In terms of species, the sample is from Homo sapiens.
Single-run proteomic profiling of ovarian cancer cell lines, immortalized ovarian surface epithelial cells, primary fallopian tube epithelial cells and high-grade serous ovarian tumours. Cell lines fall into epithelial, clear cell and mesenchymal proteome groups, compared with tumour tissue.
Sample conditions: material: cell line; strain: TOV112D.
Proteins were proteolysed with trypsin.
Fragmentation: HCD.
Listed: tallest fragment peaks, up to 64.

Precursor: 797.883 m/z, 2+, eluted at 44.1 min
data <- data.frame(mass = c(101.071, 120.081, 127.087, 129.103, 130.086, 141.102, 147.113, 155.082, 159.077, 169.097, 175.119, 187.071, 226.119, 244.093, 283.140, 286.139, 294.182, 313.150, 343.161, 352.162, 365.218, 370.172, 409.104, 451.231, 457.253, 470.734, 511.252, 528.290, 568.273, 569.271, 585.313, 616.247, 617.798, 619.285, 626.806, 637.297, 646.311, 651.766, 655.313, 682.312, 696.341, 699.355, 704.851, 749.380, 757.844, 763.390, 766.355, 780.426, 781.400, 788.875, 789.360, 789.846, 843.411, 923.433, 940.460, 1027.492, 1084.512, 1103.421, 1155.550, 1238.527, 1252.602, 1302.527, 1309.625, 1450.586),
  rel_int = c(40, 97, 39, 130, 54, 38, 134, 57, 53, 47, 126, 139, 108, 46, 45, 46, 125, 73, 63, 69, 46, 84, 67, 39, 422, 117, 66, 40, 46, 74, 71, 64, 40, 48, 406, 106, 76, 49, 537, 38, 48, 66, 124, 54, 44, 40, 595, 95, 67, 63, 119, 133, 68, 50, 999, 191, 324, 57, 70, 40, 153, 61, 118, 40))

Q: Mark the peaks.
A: y1 at 175.119; y4 at 457.253; y5 at 528.290; y6 at 585.313; y7 at 699.355; y9 at 843.411; y10 at 940.460; y10^2+ at 470.734; y11 at 1027.492; y12 at 1084.512; y13 at 1155.550; y14 at 1252.602; y14^2+ at 626.806; y15 at 1309.625; y16^2+ at 704.851; b2 at 187.071; b3 at 286.139; b4 at 343.161; b6 at 511.252; b7 at 568.273; y10-NH3 at 923.433; y13-H2O^2+ at 569.271; y14-H2O^2+ at 617.798; y15-H2O^2+ at 646.311; y16-NH3^2+ at 696.341; b8-H2O at 637.297; a2 at 159.077; precursor-H2O^2+ at 788.875; GP-CO internal at 127.087; PA-CO internal at 141.102; GP internal at 155.082; PA internal at 169.097; GPA internal at 226.119; PGQ internal at 283.140; PAGS internal at 313.150; imm(Q) at 101.071

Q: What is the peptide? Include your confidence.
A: GEVGPAGSPGSNGAPGQR
ID confidence: 0.99

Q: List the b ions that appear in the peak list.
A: b2, b3, b4, b6 and b7.

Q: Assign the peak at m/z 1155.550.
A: mz=1155.550; ion=y13; description=the last 13 residues (AGSPGSNGAPGQR), charge 1+

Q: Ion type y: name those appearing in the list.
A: y1, y4, y5, y6, y7, y9, y10, y11, y12, y13, y14, y15 and y16.